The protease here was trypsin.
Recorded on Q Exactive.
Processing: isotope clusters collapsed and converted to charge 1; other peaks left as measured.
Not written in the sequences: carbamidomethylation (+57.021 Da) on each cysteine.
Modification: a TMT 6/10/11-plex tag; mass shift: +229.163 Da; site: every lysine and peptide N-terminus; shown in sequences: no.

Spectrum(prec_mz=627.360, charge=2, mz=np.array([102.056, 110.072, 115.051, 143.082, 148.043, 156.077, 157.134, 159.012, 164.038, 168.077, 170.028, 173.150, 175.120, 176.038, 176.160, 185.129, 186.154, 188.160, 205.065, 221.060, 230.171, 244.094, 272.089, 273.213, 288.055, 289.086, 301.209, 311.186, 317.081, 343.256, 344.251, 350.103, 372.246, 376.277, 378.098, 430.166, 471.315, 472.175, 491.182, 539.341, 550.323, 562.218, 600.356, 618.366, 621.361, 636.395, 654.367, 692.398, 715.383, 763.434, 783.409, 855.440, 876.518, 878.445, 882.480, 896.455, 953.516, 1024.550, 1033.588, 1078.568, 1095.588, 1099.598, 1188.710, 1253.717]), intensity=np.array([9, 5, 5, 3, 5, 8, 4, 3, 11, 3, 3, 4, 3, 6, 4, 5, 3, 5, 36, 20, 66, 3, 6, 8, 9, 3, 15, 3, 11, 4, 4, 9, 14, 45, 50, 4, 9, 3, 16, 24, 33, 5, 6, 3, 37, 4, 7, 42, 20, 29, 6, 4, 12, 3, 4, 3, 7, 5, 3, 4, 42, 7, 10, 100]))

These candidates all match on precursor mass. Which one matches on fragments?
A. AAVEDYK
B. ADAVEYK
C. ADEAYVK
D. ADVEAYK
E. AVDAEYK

A
Per candidate, the matched b and y ions number 12 for A, 6 for B, 4 for C, 6 for D and 6 for E.

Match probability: 0.99
Ions assigned: 376.277 y1; 539.341 y2; 654.367 y3; 783.409 y4; 882.480 y5; 953.516 y6; 301.209 b1; 372.246 b2; 471.315 b3; 600.356 b4; 715.383 b5; 878.445 b6; 273.213 a1; 344.251 a2; 1253.717 precursor; 102.056 immonium E; 230.171 whole tag